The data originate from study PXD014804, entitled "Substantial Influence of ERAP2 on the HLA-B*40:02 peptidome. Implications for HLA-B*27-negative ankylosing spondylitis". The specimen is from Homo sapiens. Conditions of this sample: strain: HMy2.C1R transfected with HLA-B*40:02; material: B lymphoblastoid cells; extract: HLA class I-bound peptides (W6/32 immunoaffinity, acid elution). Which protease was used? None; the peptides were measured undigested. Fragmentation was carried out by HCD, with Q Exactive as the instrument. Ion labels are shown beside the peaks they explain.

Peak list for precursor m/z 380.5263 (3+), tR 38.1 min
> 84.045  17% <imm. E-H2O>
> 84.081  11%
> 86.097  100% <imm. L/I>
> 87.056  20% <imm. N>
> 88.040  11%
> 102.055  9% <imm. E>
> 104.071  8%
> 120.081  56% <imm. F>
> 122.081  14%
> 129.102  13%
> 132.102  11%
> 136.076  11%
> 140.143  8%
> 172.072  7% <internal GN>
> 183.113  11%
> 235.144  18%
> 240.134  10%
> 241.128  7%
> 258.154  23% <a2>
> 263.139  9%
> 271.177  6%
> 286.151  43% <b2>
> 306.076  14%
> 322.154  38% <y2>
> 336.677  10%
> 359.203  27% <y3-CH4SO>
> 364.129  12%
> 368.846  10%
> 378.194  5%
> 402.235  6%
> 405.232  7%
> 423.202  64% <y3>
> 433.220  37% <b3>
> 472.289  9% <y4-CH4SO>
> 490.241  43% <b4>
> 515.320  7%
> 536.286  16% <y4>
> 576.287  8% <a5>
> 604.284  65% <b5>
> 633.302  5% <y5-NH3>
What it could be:
  REFGNLTRM[Oxidation]: 99%
Formula: C47H78N16O15S | Intensity explained: 73% | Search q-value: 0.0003 | Species: Homo sapiens | Neutral mass: 1138.557 Da | Order not shown by the fragments: R1-E2, R8-M9